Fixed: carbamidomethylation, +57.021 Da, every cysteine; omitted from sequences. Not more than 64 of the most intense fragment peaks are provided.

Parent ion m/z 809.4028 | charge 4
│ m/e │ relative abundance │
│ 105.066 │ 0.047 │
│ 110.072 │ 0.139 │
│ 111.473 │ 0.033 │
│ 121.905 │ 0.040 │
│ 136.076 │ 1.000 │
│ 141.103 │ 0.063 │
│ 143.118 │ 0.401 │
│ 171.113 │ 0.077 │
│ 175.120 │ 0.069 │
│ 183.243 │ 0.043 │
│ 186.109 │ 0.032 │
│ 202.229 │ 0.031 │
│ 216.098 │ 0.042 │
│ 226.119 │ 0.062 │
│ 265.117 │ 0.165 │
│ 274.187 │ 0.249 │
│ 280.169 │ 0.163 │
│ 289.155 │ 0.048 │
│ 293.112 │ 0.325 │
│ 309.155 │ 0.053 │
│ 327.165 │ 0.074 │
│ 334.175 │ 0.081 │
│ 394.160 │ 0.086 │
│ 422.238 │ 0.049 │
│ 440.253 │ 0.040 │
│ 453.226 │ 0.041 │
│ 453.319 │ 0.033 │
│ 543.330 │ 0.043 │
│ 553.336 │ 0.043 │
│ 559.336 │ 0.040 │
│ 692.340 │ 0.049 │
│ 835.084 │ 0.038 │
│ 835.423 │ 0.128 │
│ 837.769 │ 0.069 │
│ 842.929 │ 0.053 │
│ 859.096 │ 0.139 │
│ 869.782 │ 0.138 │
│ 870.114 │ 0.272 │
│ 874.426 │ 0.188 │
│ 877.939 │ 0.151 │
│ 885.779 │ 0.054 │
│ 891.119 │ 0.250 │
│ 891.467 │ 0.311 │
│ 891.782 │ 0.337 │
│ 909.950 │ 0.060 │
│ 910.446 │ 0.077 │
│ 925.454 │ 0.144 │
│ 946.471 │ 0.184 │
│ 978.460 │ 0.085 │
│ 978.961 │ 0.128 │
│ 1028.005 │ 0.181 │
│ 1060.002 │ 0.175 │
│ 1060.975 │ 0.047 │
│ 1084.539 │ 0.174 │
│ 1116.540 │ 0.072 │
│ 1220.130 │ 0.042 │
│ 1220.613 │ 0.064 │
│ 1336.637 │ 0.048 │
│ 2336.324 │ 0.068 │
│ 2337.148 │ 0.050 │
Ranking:
1) GIYETPAGTILYHAHLDIEAFTM(+15.99)DREVR	90%
Modifications: oxidation on M23; Formula: C144H220N38O45S; Calculated mass: 3233.5815 Da; Precursor error: +0.2 ppm; Explained intensity: 62%; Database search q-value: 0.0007; From protein: Argininosuccinate synthase (ASS1, P00966); Neutral mass: 3233.582 Da
Peaks accounted for: 136.076 -> immonium Y, 143.118 -> a2+, 293.112 -> internal YE, 891.119 -> y23+++, 274.187 -> y2+, 874.426 -> y14++, 946.471 -> y16-CH4SO++, 1028.005 -> y17-CH4SO++, 1060.002 -> y17++, 265.117 -> internal YE-CO, 280.169 -> y4++, 877.939 -> y15-CH4SO++, 110.072 -> immonium H, 978.961 -> y16++ 13C, 394.160 -> internal YET, 978.460 -> y16++, 334.175 -> b3+, 171.113 -> b2+, 910.446 -> y15++ 13C, 327.165 -> internal TPAG, 1116.540 -> y18++, 175.120 -> y1+, 226.119 -> internal PAG, 909.950 -> y15++, 553.336 -> internal PAGTIL, 440.253 -> internal PAGTI, 559.336 -> y4+, 835.084 -> y21+++

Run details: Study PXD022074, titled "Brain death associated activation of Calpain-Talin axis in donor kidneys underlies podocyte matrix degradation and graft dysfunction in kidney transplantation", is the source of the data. This sample is of Homo sapiens origin. Sample details: run type: fraction series; material: kidney cortex biopsy, pooled; fraction: gel slice 14. The protease used was trypsin. The mass spectrometer was Q Exactive HF.